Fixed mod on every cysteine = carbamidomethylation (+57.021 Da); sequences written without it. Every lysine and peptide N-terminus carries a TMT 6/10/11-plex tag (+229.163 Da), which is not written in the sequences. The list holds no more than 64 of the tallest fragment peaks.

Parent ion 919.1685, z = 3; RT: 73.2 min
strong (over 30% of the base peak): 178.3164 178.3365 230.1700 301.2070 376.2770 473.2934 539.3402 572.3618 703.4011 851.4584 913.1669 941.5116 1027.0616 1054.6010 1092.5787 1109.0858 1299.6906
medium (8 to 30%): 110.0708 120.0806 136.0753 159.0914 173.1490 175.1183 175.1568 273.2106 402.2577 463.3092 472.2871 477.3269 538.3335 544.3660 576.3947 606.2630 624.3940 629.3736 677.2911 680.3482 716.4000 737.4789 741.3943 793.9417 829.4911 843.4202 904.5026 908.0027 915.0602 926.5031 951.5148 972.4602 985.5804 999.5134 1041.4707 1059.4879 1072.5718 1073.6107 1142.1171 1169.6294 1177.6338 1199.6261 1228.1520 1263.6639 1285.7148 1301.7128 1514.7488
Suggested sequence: ATAVMPD(-18.01)GQFKDISLSDYK (confidence 0.80); other (confidence 0.20)
Neutral mass: 2754.484 Da
Identified fragments: y(1) 376.2770; y(2) 539.3402; y(4) 741.3943; y(6) 941.5116; y(7) 1054.6010; y(8) 1169.6294; y(14)(2+) 1027.0616; y(15)(2+) 1092.5787; y(16)(2+) 1142.1171; y(17)(2+) 1177.6338; y(18)(2+) 1228.1520; b(1) 301.2070; b(2) 402.2577; b(3) 473.2934; b(4) 572.3618; b(5) 703.4011; b(11)(2+) 793.9417; b(12)(2+) 851.4584; b(13)(2+) 908.0027; b(14)(2+) 951.5148; b(17)(2+) 1109.0858; a(1) 273.2106; a(4) 544.3660; prec-H2O(3+) 913.1669; Imm-F 120.0806; Imm-Y 136.0753; tag ion 230.1700

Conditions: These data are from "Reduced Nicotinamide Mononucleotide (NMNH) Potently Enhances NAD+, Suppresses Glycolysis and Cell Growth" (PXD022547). The sample under study is from Homo sapiens. Sample conditions: material: cultured cells. Digest: trypsin. MS instrument: Orbitrap Fusion Lumos | fragmentation: HCD.